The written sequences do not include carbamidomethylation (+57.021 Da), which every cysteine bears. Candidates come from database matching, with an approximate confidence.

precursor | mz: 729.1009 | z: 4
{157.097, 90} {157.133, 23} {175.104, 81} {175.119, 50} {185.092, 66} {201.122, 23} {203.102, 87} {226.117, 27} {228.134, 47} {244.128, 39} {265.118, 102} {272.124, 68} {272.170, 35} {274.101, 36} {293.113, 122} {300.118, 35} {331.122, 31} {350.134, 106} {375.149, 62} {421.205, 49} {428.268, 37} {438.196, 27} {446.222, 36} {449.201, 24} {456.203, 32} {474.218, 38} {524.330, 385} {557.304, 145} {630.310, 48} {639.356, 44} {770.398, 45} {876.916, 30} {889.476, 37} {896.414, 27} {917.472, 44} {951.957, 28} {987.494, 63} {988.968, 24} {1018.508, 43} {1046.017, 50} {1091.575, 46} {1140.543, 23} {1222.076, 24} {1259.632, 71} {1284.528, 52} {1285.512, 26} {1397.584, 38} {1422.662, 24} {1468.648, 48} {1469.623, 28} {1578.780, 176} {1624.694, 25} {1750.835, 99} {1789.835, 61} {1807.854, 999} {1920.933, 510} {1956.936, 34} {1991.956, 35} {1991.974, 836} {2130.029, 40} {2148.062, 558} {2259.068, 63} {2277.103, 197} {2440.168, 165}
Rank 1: TTDGVYEGVAIGGDRYPGSTFMDHVLR (confidence 99%)
Mods: none | Calculated mass: 2912.3763 Da | Precursor error: -0.6 ppm | Intensity explained: 84% | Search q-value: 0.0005 | Measured neutral mass: 2912.374 Da | Order taken from the database: D3-G4, G13-D14, R15-Y16, P17-S19, H24-L26
Fragment annotation: 1807.85 y16, 1991.97 y18, 2148.06 y20, 1920.93 y17, 524.33 y4, 2277.10 y21, 1578.78 y13, 2440.17 y22, 293.11 int(YE), 350.13 int(YEG), 265.12 int(YE-CO), 1750.84 y15, 157.10 int(GV), 203.10 b2, 175.10 a2, 1259.63 y11, 272.12 int(DGV), 185.09 b2-H2O, 987.49 y18-H2O++, 375.15 b4, 1789.84 y16-H2O, 175.12 y1, 1046.02 y19++, 630.31 y11++, 228.13 int(GVA), 770.40 y6, 917.47 y7, 639.36 y5, 1018.51 y8, 474.22 b5, 446.22 a5, 274.10 int(TDG), 300.12 b3-H2O, 456.20 b5-H2O, 951.96 y17-H2O++, 896.41 b18-NH3++, 449.20 int(GVYE)

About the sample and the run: Sample species: Cricetulus griseus. Sample conditions: strain: CHO cells; material: cells; extract: membrane fraction. The enzyme used for digestion was trypsin. What were the spectra measured on? Q Exactive HF. The peak lists were processed by MaxQuant, which moves fragments of known charge to their 1+ m/z.